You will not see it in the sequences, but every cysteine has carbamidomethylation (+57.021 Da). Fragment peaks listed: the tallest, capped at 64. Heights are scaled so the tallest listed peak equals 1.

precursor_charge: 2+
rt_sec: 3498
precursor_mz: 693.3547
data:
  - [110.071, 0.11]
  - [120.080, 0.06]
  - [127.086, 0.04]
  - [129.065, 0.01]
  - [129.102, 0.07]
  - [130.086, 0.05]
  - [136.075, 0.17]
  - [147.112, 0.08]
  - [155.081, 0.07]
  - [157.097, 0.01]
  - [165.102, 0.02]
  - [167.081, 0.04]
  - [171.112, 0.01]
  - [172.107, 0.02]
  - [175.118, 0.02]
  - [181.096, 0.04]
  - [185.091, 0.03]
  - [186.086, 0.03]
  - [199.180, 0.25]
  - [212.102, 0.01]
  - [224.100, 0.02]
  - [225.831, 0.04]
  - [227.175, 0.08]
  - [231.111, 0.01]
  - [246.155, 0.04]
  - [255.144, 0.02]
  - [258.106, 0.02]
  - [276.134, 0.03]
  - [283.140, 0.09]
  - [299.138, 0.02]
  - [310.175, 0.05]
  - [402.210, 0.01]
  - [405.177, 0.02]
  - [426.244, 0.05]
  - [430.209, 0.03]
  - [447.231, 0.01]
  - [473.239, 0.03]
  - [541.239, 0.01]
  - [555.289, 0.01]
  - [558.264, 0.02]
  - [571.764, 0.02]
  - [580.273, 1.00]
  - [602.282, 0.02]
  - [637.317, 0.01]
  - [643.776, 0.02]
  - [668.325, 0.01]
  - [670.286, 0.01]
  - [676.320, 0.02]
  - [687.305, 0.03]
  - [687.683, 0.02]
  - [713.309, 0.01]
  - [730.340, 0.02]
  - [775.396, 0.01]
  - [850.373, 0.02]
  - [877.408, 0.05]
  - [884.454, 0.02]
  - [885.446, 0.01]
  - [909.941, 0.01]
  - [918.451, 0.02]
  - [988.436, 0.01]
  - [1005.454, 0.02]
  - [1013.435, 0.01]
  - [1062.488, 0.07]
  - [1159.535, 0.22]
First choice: LIPGQFQEYYK
Chance of being right: 99%
Chemical formula: C67H96N14O18 | Theoretical neutral mass: 1384.7027 Da | Mass error: -5.7 ppm | Bonds covered: 8 of 10 | Taxon: Homo sapiens | Observed mass: 1384.695 Da
Ions assigned: 147.11 -> y1; 310.18 -> y2; 473.24 -> y3; 602.28 -> y4; 730.34 -> y5; 877.41 -> y6; 1062.49 -> y8; 1159.54 -> y9; 580.27 -> y9^2+; 227.18 -> b2; 129.10 -> y1-18; 130.09 -> y1-17; 713.31 -> y5-17; 988.44 -> y7-17; 571.76 -> y9-17^2+; 199.18 -> a2; 127.09 -> internal PG-28; 155.08 -> internal PG; 186.09 -> internal GQ; 258.11 -> internal QE; 276.13 -> internal QF; 283.14 -> internal PGQ; 405.18 -> internal FQE; 430.21 -> internal PGQF; 558.26 -> internal PGQFQ; 687.31 -> internal PGQFQE; 120.08 -> imm F; 136.08 -> imm Y

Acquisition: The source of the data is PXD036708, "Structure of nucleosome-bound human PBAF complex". Derived from Homo sapiens. Recorded for this sample: strain: Expi293F; material: purified recombinant PBAF complex bound to acetylated nucleosome; treatment: DSS cross-linking with ADP-BeF3. Peptides were produced with trypsin as the protease. Setup: Q Exactive, HCD.